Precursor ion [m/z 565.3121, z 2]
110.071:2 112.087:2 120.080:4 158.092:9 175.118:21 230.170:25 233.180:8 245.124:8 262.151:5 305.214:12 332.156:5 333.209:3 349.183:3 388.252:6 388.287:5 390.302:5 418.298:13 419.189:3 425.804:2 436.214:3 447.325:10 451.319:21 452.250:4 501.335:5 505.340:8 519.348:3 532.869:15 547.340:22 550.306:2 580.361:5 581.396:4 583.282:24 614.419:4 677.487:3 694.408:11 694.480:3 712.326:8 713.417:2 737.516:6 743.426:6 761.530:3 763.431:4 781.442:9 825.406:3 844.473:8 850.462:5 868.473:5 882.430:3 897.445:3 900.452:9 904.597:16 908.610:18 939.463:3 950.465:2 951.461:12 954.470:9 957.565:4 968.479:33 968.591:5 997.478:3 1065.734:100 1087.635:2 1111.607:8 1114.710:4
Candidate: (tmtpro)-LEFSSSR (very strong, 99%)
PTMs: a TMTpro tag on the N-terminus; Mass error: -0.3 ppm; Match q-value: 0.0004; Source protein: Platelet endothelial cell adhesion molecule (Pecam1, Q08481); Protein positions: 319-325; Organism: Mus musculus; Neutral mass: 1128.610 Da
Fragment matches: [(175.118, "y1"), (262.151, "y2"), (349.183, "y3"), (436.214, "y4"), (583.282, "y5"), (712.326, "y6"), (418.298, "b1"), (547.340, "b2"), (694.408, "b3"), (781.442, "b4"), (868.473, "b5"), (158.092, "y1-NH3"), (245.124, "y2-NH3"), (332.156, "y3-NH3"), (419.189, "y4-NH3"), (763.431, "b4-H2O"), (850.462, "b5-H2O"), (390.302, "a1"), (519.348, "a2"), (112.087, "imm R-NH3"), (120.080, "imm F"), (305.214, "cleaved tag")]

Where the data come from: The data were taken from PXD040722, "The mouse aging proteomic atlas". The analysed material came from Mus musculus. Proteomic atlas of aging across eight mouse tissues (aorta, brain, heart, kidney, liver, lung, gastrocnemius muscle, abdominal skin) from male mice aged 6, 15, 24 and 30 months, with 4 biological replicates per age. Whole-tissue lysates and, for five tissues, a low-soluble protein-enriched fraction were analysed with TMT16plex labelling, so each multiplexed run combines all ages. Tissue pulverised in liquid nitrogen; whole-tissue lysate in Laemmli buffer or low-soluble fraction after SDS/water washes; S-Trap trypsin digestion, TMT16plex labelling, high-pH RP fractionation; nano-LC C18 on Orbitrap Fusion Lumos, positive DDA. Sample details: strain: C57BL/6J; genotype: wild type; mixed in run: ages 6, 15, 24 and 30 months. The enzyme used for digestion was trypsin. Mass spectrometer used: Orbitrap Fusion Lumos.